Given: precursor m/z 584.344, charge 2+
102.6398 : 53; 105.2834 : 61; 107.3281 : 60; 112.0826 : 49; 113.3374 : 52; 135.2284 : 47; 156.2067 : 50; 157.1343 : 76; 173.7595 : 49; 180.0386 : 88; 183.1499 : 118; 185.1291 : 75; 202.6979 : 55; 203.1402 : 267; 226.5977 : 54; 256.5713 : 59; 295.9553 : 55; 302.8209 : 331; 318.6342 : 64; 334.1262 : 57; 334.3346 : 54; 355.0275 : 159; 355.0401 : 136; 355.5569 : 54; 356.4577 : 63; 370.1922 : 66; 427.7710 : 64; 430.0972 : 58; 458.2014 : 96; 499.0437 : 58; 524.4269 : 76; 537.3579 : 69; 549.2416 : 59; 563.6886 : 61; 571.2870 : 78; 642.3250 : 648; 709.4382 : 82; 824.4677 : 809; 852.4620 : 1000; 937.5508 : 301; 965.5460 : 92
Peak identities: 185.1291 is y2-H2O, 203.1402 is y2, 642.3250 is b6, 824.4677 is a8, 852.4620 is b8, 937.5508 is a9, 965.5460 is b9
Candidates, best first:
* [Acetyl]-AAAVTWIPLLA (80%)

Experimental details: organism=Mus musculus. Sample details: run type: fraction series; material: white adipose tissue; fraction: basic pH reverse phase fraction 26. For digestion, trypsin was used. The fragmentation method was HCD, and the measurements were made on Q Exactive HF.